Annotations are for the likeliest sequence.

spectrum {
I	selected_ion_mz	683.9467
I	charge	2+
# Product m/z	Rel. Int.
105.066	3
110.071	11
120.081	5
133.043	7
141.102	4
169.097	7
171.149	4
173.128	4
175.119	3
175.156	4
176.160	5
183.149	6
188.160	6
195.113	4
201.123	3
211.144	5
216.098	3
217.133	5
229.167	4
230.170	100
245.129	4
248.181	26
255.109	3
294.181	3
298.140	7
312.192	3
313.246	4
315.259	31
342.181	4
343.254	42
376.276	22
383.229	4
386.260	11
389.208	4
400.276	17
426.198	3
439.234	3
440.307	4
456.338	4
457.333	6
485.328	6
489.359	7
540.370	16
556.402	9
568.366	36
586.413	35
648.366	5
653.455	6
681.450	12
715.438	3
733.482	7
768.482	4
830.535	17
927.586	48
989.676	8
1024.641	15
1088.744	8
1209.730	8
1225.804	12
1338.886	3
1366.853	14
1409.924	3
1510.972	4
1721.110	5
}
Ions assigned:
- 376.276: y1
- 489.359: y2
- 586.413: y3
- 733.482: y4
- 830.535: y5
- 927.586: y6
- 1024.641: y7
- 343.254: b1
- 440.307: b2
- 315.259: a1
- 342.181: internal PPF
- 439.234: internal PPPF
- 120.081: imm. F
- 230.170: intact tag
Likeliest peptide: [+229.1629]-LPPPFPLK[+229.1629] (very high, 99%)
PTMs: a TMT 6/10/11-plex tag on the N-terminus and a TMT 6/10/11-plex tag on K8
Calculated monoisotopic mass: 1365.8790 Da
Precursor neutral mass: 1365.879 Da
Order not fixed by the main ion series: none

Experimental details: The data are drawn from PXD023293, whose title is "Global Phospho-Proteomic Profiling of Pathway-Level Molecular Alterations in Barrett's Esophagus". The biological material was derived from Homo sapiens. The sample: material: esophageal biopsy; multiplexed: Barrett's esophagus, paired adjacent normal and non-Barrett's control biopsies. Protease: trypsin. These spectra were measured on Q Exactive HF-X. These are deconvoluted peaks, so an ion of higher charge, the precursor included, can appear at its 1+ m/z.